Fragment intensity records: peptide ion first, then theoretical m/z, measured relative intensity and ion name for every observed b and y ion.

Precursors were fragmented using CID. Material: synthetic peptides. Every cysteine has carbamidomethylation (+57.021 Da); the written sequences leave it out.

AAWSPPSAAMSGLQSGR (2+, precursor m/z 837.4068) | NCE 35
(319.1725;0.014) y3
(329.1608;0.012) b3
(416.1928;0.059) b4
(418.2082;0.002) y8²⁺
(447.2310;0.020) y4
(489.2453;0.001) y10²⁺
(513.2456;0.012) b5
(560.3151;0.009) y5
(581.2877;0.014) y12²⁺
(610.2984;0.004) b6
(617.3365;0.038) y6
(629.8141;1.000) y13²⁺
(673.3301;0.174) y14²⁺
(697.3304;0.012) b7
(704.3686;0.058) y7
(766.3698;0.125) y15²⁺
(768.3675;0.051) b8
(801.8883;0.005) y16²⁺
(839.4046;0.001) b9
(906.4462;0.079) y9
(970.4451;0.027) b10
(977.4833;0.027) y10
(1057.4772;0.020) b11
(1064.5153;0.009) y11
(1114.4987;0.006) b12
(1161.5681;0.072) y12
(1227.5826;0.018) b13
(1258.6208;0.277) y13
(1345.6528;0.050) y14
(1355.6412;0.015) b14
(1442.6732;0.004) b15
(1499.6947;0.005) b16
(1531.7322;0.001) y15

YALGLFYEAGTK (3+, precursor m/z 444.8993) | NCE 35
(147.1128;0.005) y1
(153.0946;0.001) y3²⁺
(188.6132;0.004) y4²⁺
(235.1077;0.321) b2
(248.1605;0.003) y2
(253.1345;0.020) y5²⁺
(305.1819;0.067) y3
(334.6661;0.270) y6²⁺
(348.1918;0.048) b3
(376.2191;0.179) y4
(405.2133;0.109) b4
(408.2003;0.160) y7²⁺
(493.2531;0.007) y9²⁺
(505.2617;0.213) y5
(518.2973;1.000) b5
(549.7951;0.087) y10²⁺
(585.3137;0.008) y11²⁺
(665.3657;0.973) b6
(668.3250;0.281) y6
(815.3934;0.010) y7
(828.4291;0.155) b7
(928.4775;0.001) y8
(957.4716;0.116) b8
(985.4989;0.001) y9

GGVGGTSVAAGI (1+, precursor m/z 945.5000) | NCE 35
(271.1401;0.004) b4
(328.1616;0.011) b5
(331.1976;0.037) y4
(429.2092;0.056) b6
(430.2660;0.006) y5
(516.2413;0.086) b7
(517.2980;0.090) y6
(615.3097;0.155) b8
(618.3457;0.043) y7
(675.3672;0.388) y8
(686.3468;0.284) b9
(732.3887;0.143) y9
(757.3839;0.807) b10
(814.4053;1.000) b11
(831.4570;0.139) y10
(888.4785;0.061) y11

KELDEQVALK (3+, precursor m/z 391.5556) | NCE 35
(147.1128;0.199) y1
(166.1206;0.006) y3²⁺
(186.1181;0.017) b3²⁺
(215.6548;0.109) y4²⁺
(243.6316;0.078) b4²⁺
(258.1448;0.045) b2
(260.1969;0.406) y2
(279.6841;0.219) y5²⁺
(308.1529;0.135) b5²⁺
(331.2340;0.920) y3
(344.2054;0.032) y6²⁺
(371.2289;0.179) b3
(372.1821;1.000) b6²⁺
(401.7189;0.036) y7²⁺
(421.7163;0.559) b7²⁺
(430.3024;0.874) y4
(457.2349;0.134) b8²⁺
(458.2609;0.048) y8²⁺
(486.2558;0.369) b4
(513.7769;0.137) b9²⁺
(558.3610;0.265) y5
(615.2985;0.176) b5
(687.4036;0.008) y6
(743.3570;0.256) b6
(842.4254;0.011) b7
(913.4625;0.018) b8
(915.5146;0.001) y8

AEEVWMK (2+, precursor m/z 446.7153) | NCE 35
(147.1128;0.026) y1
(201.0870;0.330) b2
(278.1533;0.041) y2
(282.1541;0.001) y4²⁺
(330.1296;0.071) b3
(346.6754;0.007) y5²⁺
(411.1967;0.049) y6²⁺
(429.1980;0.121) b4
(464.2326;0.120) y3
(563.3010;0.183) y4
(615.2773;0.029) b5
(692.3436;1.000) y5
(746.3178;0.066) b6
(821.3862;0.028) y6

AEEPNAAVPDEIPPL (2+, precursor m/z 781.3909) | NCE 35
(229.1547;0.066) y2
(326.2074;1.000) y3
(330.1296;0.012) b3
(427.1823;0.020) b4
(439.2915;0.032) y4
(541.2253;0.014) b5
(568.3341;0.010) y5
(612.2624;0.098) b6
(683.2995;0.406) b7
(683.3610;0.406) y6
(879.4207;0.431) b9
(879.4822;0.431) y8
(950.5193;0.074) y9
(994.4476;0.001) b10
(1021.5565;0.010) y10
(1123.4902;0.016) b11
(1135.5994;0.005) y11
(1232.6521;0.016) y12
(1236.5742;0.332) b12
(1333.6271;0.015) b13
(1361.6947;0.001) y13
(1430.6798;0.001) b14

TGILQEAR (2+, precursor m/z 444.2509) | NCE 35
(159.0764;0.050) b2
(175.1190;0.038) y1
(246.1561;0.141) y2
(252.1323;0.005) y4²⁺
(272.1605;0.420) b3
(308.6743;0.039) y5²⁺
(365.2163;0.225) y6²⁺
(375.1987;0.263) y3
(385.2445;0.177) b4
(393.7271;0.015) y7²⁺
(503.2572;0.695) y4
(513.3031;0.071) b5
(616.3413;1.000) y5
(642.3457;0.056) b6
(713.3828;0.027) b7
(729.4254;0.119) y6
(786.4468;0.035) y7

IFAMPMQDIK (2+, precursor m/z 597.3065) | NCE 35
(260.1969;0.053) y2
(261.1598;0.264) b2
(332.1969;0.379) b3
(366.1915;0.032) y6²⁺
(375.2238;0.017) y3
(431.7117;0.013) y7²⁺
(463.2374;0.182) b4
(467.2303;0.022) y8²⁺
(503.2824;0.009) y4
(540.7645;0.076) y9²⁺
(560.2901;0.008) b5
(634.3229;0.015) y5
(691.3306;0.007) b6
(731.3756;1.000) y6
(819.3892;0.016) b7
(862.4161;0.256) y7
(933.4532;0.735) y8
(934.4161;0.371) b8
(1047.5002;0.048) b9
(1080.5216;0.033) y9

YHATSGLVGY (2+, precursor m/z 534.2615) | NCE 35
(182.0812;0.198) y1
(239.1026;0.567) y2
(301.1295;0.013) b2
(309.1375;0.001) b6²⁺
(338.1711;0.186) y3
(365.6796;0.006) b7²⁺
(372.1666;0.013) b3
(415.2138;0.069) b8²⁺
(443.7245;0.167) b9²⁺
(451.2551;0.012) y4
(473.2143;0.023) b4
(508.2766;0.016) y5
(560.2463;0.013) b5
(595.3086;0.022) y6
(617.2678;0.015) b6
(696.3563;0.010) y7
(730.3519;0.340) b7
(767.3934;0.010) y8
(829.4203;1.000) b8
(886.4418;0.282) b9
(904.4523;0.003) y9

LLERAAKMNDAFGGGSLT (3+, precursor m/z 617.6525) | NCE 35
(227.1754;0.005) b2
(233.1496;0.011) y2
(292.1818;0.001) b5²⁺
(320.1816;0.003) y3
(356.2180;0.002) b3
(377.2031;0.003) y4
(391.7478;0.007) b7²⁺
(434.2245;0.005) y5
(457.2680;0.014) b8²⁺
(491.2460;0.022) y6
(512.3191;0.006) b4
(514.2895;0.027) b9²⁺
(571.8030;0.381) b10²⁺
(583.3562;0.010) b5
(599.2820;0.028) y12²⁺
(607.3215;0.019) b11²⁺
(634.8006;0.002) y13²⁺
(638.3144;0.010) y7
(654.3933;0.030) b6
(670.3192;0.003) y14²⁺
(680.8557;0.072) b12²⁺
(709.3515;0.029) y8
(709.3665;0.029) b13²⁺
(737.8772;0.016) b14²⁺
(748.3698;0.004) y15²⁺
(766.3879;0.061) b15²⁺
(782.4883;0.016) b7
(809.9039;0.429) b16²⁺
(812.8911;0.022) y16²⁺
(824.3785;0.004) y9
(866.4460;1.000) b17²⁺
(869.4330;0.005) y17²⁺
(913.5288;0.001) b8
(938.4214;0.001) y10
(1027.5717;0.001) b9
(1069.4619;0.001) y11
(1142.5986;0.001) b10
(1197.5569;0.001) y12
(1417.7256;0.001) b13

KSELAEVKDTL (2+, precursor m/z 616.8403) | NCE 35
(216.1343;0.060) b2
(233.1496;0.148) y2
(265.1526;0.010) b5²⁺
(288.1736;0.004) y5²⁺
(329.6740;0.025) b6²⁺
(345.1768;0.180) b3
(348.1765;0.036) y3
(352.6949;0.002) y6²⁺
(379.2082;0.005) b7²⁺
(388.2134;0.009) y7²⁺
(443.2556;0.039) b8²⁺
(458.2609;0.255) b4
(476.2715;0.514) y4
(500.7691;0.652) b9²⁺
(529.2980;0.384) b5
(551.2930;0.634) b10²⁺
(575.3399;0.614) y5
(658.3406;0.528) b6
(704.3825;0.293) y6
(757.4091;1.000) b7
(775.4196;0.512) y7
(885.5040;0.489) b8
(888.5037;0.246) y8
(1000.5309;0.364) b9
(1017.5463;0.225) y9
(1101.5786;0.025) b10
(1104.5782;0.715) y10

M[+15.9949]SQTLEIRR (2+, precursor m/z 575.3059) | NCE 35
(175.1190;0.348) y1
(235.0747;0.126) b2
(287.1770;0.030) y4²⁺
(331.2201;0.064) y2
(343.7190;0.073) y5²⁺
(363.1333;0.182) b3
(394.2429;0.089) y6²⁺
(444.3041;1.000) y3
(458.2722;0.282) y7²⁺
(464.1810;0.213) b4
(488.2500;0.217) b8²⁺
(501.7882;0.770) y8²⁺
(577.2650;0.019) b5
(686.4308;0.172) y5
(706.3076;0.231) b6
(787.4785;0.105) y6
(819.3917;0.090) b7
(915.5370;0.030) y7
(975.4928;0.621) b8
(1002.5691;0.409) y8